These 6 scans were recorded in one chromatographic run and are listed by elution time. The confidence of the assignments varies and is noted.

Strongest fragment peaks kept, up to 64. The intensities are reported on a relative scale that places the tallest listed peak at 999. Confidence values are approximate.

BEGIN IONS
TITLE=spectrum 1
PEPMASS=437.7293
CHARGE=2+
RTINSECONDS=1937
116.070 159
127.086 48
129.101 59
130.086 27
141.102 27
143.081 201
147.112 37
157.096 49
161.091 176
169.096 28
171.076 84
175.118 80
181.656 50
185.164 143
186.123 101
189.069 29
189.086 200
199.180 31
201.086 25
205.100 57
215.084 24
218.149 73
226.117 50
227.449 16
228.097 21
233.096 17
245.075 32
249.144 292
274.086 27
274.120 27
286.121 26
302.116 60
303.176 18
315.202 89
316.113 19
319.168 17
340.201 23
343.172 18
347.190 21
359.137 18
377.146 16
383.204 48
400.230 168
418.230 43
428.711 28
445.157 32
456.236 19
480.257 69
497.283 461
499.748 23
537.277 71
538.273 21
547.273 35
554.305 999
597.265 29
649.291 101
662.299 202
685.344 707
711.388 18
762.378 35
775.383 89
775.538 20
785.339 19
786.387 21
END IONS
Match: VLDEAEAK (90%)
Molecular formula: C37H63N9O15
Error: -0.4 ppm
Cleavages seen: 7 of 7
Residues whose order the peaks leave open: none
Fragment annotation:
mz,ion
129.101,y1-18
130.086,y1-17
147.112,y1
185.164,a2
218.149,y2
347.190,y3
418.230,y4
547.273,y5
662.299,y6
775.383,y7

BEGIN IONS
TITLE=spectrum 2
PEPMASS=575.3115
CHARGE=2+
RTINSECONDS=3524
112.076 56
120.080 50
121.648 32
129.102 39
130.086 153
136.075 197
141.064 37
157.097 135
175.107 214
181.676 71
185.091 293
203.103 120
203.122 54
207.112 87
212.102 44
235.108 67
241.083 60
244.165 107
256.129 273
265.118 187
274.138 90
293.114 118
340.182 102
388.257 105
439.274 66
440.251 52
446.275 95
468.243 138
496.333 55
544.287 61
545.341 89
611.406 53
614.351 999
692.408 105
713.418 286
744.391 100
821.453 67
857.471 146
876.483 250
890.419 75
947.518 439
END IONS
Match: TTAYVPELQK (99%)
Molecular formula: C52H84N12O17
Error: +0.6 ppm
Cleavages seen: 5 of 9
Residues whose order the peaks leave open: P6-E7, L8-K10
Fragment annotation:
mz,ion
129.102,y1-18
130.086,y1-17
136.075,imm. Y
175.107,a2
185.091,b2-18
203.103,b2
207.112,AY-28 internal
235.108,AY internal
256.129,b3-18
274.138,b3
388.257,y3
468.243,PELQ internal
614.351,y5
713.418,y6
876.483,y7
947.518,y8

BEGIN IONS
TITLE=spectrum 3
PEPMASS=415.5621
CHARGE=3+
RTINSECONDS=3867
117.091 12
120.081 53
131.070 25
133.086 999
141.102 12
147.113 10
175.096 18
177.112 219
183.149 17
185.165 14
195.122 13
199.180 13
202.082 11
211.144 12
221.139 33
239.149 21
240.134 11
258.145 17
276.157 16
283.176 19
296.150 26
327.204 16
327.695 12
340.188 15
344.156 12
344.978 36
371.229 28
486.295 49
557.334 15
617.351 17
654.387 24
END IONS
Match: TQVADDLILEK (70%)
Fragment annotation:
mz,ion
147.113,y1
195.122,y3^2
258.145,y2-18
276.157,y2
371.229,y3-18

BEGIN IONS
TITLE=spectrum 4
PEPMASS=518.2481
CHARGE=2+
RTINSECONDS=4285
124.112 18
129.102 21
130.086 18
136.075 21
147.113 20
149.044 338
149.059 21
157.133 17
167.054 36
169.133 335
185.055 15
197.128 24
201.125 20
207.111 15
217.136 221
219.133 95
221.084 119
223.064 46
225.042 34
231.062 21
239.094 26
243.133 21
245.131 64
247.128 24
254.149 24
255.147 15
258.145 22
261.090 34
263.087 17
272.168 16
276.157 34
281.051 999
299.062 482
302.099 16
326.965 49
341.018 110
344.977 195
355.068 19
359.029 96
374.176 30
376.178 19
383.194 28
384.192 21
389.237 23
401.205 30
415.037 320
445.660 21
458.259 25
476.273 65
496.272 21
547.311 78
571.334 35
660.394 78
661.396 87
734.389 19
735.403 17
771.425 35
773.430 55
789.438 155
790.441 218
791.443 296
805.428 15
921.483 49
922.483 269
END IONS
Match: DDAYLWPR (90%)
Molecular formula: C48H66N12O14
Error: -0.5 ppm
Cleavages seen: 5 of 7
Residues whose order the peaks leave open: P7-R8
Fragment annotation:
mz,ion
136.075,imm. Y
231.062,b2
255.147,y2-17
272.168,y2
302.099,b3
458.259,y3
571.334,y4
734.389,y5
805.428,y6
Looks chimeric with: IMEIASLEK/2 at m/z 517.28, with y1 147.113, b2 245.131, y2 276.157, b3 374.176, y3 389.237, y4 476.273, y5 547.311, y6 660.394, y7 789.438

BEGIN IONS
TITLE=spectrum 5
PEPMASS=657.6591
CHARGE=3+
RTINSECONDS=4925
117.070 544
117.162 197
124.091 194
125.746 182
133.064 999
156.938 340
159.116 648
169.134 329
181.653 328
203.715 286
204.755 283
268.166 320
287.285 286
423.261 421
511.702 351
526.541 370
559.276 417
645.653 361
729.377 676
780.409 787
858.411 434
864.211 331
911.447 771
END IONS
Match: KTEAEVAETTMEVEYLK (90%)
Molecular formula: C85H139N19O32S
Error: +0.0 ppm
Cleavages seen: 6 of 16
Residues whose order the peaks leave open: K1-E5, V6-A7, E12-E14, Y15-K17
Fragment annotation:
mz,ion
423.261,y3
559.276,b5
729.377,b7
780.409,y6
858.411,b8
911.447,y7

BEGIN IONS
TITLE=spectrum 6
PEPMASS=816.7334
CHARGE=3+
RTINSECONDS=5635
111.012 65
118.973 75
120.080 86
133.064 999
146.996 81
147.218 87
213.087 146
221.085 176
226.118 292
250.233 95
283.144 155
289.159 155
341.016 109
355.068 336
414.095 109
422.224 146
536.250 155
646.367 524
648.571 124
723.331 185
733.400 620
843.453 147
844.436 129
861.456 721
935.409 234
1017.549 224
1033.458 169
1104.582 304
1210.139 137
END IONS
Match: FYPQPSPDTPDVSGVQSPFINR (90%)
Molecular formula: C111H162N28O35
Error: +1.1 ppm
Cleavages seen: 8 of 21
Residues whose order the peaks leave open: F1-Q4, P5-T9, P10-V12, G14-V15, P18-I20, N21-R22
Fragment annotation:
mz,ion
120.080,imm. F
213.087,PD internal
226.118,PQ internal
283.144,a2
289.159,y2
422.224,y7-18^2
536.250,b4
646.367,y5
733.400,y6
843.453,y7-18
844.436,y7-17
861.456,y7
1017.549,y9
1033.458,b9
1104.582,y10

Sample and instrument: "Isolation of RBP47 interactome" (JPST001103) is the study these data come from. Species of origin: Arabidopsis thaliana. Sample conditions: material: leaf; extract: anti-GFP immunoprecipitate, on-bead tryptic digest. Proteins were subjected to digestion with trypsin. Run on LTQ Orbitrap.